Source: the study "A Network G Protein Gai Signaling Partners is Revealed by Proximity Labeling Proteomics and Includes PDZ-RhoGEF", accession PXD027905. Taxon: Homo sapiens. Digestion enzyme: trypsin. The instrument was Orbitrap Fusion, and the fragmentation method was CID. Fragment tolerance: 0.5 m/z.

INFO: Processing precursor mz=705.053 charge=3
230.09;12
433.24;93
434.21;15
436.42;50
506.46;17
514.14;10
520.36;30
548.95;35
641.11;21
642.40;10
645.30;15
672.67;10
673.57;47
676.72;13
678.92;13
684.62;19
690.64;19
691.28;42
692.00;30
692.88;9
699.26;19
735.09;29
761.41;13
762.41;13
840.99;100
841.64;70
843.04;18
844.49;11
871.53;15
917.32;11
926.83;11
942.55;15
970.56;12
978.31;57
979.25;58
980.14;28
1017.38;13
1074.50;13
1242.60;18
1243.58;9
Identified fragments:
433.24,y4
434.21,y4 M+1
436.42,b4^2
514.14,b3
520.36,b6^2
548.95,b7^2
641.11,b9^2
645.30,y6
691.28,b10^2
699.26,precursor-H2O^3
735.09,b11^2
840.99,b13^2
871.53,b4
926.83,b15^2
1017.38,y10
1074.50,y11
1242.60,y13
1243.58,y13 M+1
Candidates, best first:
- [+229.1629]-GVQK[+229.1629]PAGPSTSPDGNSR (confident)
Modified residues: a TMT 6/10/11-plex tag on the N-terminus and a TMT 6/10/11-plex tag on K4 | Monoisotopic mass: 2112.1329 Da | Share of listed intensity explained: 51% | Source protein: Inactive tyrosine-protein kinase PRAG1 (PRAG1, Q86YV5) | Species: Homo sapiens | Observed mass: 2112.137 Da | Order not fixed by the main ion series: G1-Q3, P5-A6, P8-S9, P12-D13, G14-N15, S16-R17